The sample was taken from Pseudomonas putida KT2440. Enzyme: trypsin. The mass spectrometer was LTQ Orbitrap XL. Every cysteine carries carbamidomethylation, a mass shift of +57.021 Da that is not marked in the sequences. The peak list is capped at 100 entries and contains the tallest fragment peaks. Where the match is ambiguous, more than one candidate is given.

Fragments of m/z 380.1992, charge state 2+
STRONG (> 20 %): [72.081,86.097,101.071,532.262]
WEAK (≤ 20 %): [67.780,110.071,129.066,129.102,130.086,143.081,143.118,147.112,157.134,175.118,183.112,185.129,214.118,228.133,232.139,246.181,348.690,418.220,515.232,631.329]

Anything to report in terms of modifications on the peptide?
Negative.

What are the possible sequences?
GAVNWGR
Confidence: 99%
Also possible: -

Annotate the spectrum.
72.081 (Imm-V), 101.071 (a2+), 129.066 (b2+), 175.118 (y1+), 214.118 (int. VN), 228.133 (b3+), 232.139 (y2+), 418.220 (y3+), 515.232 (y4-NH3+), 532.262 (y4+), 631.329 (y5+)

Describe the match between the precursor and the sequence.
The calculated m/z comes out at 380.1985, for an error of +1.9 ppm.

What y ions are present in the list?
y1, y2, y3, y4 and y5.